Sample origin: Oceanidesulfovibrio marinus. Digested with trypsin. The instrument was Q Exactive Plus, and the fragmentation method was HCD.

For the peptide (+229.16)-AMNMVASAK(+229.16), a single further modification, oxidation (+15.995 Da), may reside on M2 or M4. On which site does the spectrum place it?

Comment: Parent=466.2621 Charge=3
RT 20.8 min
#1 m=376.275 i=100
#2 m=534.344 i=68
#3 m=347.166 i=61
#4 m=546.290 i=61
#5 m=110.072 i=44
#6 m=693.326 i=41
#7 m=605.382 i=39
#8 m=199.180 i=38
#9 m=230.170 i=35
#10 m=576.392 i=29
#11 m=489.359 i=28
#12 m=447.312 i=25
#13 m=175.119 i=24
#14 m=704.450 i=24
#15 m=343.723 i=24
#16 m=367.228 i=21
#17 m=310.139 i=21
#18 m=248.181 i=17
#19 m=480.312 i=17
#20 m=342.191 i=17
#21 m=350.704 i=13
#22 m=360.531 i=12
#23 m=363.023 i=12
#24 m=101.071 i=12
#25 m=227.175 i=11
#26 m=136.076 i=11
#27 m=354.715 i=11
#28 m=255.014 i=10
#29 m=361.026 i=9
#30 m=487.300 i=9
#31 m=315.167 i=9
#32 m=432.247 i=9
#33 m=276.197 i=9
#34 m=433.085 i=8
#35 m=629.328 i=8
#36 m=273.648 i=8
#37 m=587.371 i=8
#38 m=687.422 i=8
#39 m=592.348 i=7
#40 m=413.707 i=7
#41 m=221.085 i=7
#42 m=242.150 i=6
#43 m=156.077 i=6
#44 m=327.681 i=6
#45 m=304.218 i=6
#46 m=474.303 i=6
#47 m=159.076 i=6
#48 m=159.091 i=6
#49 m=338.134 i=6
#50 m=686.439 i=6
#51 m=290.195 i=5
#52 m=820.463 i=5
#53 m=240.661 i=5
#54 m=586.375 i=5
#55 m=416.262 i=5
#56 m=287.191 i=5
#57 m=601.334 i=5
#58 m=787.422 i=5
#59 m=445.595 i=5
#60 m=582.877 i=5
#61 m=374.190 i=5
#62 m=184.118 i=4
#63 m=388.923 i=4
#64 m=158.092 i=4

Answer: M4 ((+229.16)-AMNM(+15.99)VASAK(+229.16)). ion(s): b2 at 432.247 and b3 at 546.290 | fits: M4 | does not fit: M2.

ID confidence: 99%
Interpreted peaks:
ion	m/z
intact tag	230.170
y5-H2O²⁺	343.723
y1	376.275
b2	432.247
y2	447.312
y3	534.344
b3	546.290
y4-H2O	587.371
y4	605.382
b4-CH4SO	629.328
y5-H2O	686.439
y5-NH3	687.422
b4	693.326
y5	704.450